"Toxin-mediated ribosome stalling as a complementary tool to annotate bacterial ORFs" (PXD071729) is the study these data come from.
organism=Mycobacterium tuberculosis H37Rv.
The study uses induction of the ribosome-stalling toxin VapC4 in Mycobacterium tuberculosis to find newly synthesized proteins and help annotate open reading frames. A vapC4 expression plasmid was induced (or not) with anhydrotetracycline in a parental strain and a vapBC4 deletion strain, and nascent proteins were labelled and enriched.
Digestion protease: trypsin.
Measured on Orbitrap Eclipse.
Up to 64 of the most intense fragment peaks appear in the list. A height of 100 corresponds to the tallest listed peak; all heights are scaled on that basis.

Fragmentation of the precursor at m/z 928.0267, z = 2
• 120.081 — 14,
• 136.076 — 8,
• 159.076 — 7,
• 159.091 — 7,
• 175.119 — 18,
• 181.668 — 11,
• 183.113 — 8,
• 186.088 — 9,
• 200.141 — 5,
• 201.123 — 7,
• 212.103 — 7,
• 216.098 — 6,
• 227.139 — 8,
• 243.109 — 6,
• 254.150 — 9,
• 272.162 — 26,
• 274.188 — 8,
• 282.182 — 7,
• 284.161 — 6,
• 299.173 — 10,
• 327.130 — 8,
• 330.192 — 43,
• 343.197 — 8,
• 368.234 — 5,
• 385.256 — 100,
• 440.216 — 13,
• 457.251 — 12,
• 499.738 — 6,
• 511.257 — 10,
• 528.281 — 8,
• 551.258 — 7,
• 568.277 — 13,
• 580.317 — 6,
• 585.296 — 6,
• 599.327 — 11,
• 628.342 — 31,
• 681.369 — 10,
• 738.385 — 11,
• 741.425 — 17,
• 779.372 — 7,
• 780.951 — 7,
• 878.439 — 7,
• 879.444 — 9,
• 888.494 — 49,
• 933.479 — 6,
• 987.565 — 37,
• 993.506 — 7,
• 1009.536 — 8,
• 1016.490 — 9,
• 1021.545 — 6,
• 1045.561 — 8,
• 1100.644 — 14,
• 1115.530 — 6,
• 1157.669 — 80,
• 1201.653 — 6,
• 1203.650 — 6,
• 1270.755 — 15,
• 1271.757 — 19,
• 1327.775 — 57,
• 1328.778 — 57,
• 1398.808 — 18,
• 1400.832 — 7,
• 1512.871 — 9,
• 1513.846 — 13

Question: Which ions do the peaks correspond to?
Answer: 175.12 [y1] | 385.26 [y3] | 628.34 [y6] | 741.43 [y7] | 888.49 [y8] | 987.57 [y9] | 1100.64 [y10] | 1157.67 [y11] | 1270.76 [y12] | 1327.78 [y13] | 1398.81 [y14] | 1512.87 [y15] | 159.08 [b2] | 272.16 [b3] | 343.20 [b4] | 528.28 [b6] | 585.30 [b7] | 368.23 [y3-17] | 254.15 [b3-18] | 440.22 [b5-17] | 511.26 [b6-17] | 568.28 [b7-17] | 738.39 [b9-17] | 186.09 [internal AN] | 243.11 [internal NAG] | 299.17 [internal LAN] | 120.08 [Imm-F] | 1271.76 [y12 iso1] | 1328.78 [y13 iso1]

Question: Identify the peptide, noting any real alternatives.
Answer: SALANAGLGLVFLGADPLR
Reliability: 99%

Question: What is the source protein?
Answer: Glutamate--cysteine ligase EgtA (egtA, P9WPK7), residues 119 to 137.

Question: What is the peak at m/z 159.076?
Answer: m/z 159.076, ion b2, the first 2 residues (SA), charge 1+.

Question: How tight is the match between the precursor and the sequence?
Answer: theoretical_mz=928.0254; error=+1.4 ppm.

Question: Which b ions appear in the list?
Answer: b2, b3, b4, b6 and b7.